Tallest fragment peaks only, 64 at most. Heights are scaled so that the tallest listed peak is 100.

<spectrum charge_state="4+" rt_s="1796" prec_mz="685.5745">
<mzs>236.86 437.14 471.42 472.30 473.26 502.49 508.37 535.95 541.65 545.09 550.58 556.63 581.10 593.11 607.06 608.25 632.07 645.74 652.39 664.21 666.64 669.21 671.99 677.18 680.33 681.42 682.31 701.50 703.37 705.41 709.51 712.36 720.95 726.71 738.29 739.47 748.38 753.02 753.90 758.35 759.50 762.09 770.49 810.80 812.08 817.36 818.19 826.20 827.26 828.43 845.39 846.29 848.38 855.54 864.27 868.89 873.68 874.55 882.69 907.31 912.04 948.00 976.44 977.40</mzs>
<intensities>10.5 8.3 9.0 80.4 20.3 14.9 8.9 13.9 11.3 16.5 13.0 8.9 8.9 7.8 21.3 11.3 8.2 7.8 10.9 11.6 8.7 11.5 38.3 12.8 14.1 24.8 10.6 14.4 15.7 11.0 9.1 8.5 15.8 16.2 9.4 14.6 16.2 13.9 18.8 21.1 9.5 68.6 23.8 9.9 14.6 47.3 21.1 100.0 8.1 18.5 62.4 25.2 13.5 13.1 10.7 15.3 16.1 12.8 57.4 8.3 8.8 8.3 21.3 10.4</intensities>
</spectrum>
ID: QAPGERC[Carbamidomethyl]YHIFYQIMSGNDPSLR
Confidence: 99%
Modified residues: carbamidomethylation on C7; Error: -0.2 ppm; Explained intensity: 42%; Backbone bonds with an ion: 7 of 22; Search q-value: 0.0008; Species: Caenorhabditis elegans; Residues the ladder does not order: Q1-I10, F11-Y12, G17-D19, P20-R23
Identified fragments: 472.30 [y4], 758.35 [y7], 845.39 [y8], 976.44 [y9], 607.06 [b10 2+], 762.09 [b12 2+], 826.20 [b13 2+], 882.69 [b14 2+], 948.00 [b15 2+], 473.26 [y4 M+1], 759.50 [y7 M+1], 846.29 [y8 M+1], 977.40 [y9 M+1]

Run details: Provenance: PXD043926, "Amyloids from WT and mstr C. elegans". The sample was prepared from Caenorhabditis elegans. Recorded for this sample: strain: N2; genotype: wild type; material: whole worms; time: young adult; extract: amyloid enrichment (water-recovered, NaCl-precipitated insoluble fraction). Protease used: trypsin. Mass spectrometer: Orbitrap Fusion Lumos. Fragmentation method: HCD. MS2 resolution: low (0.5 m/z tolerance).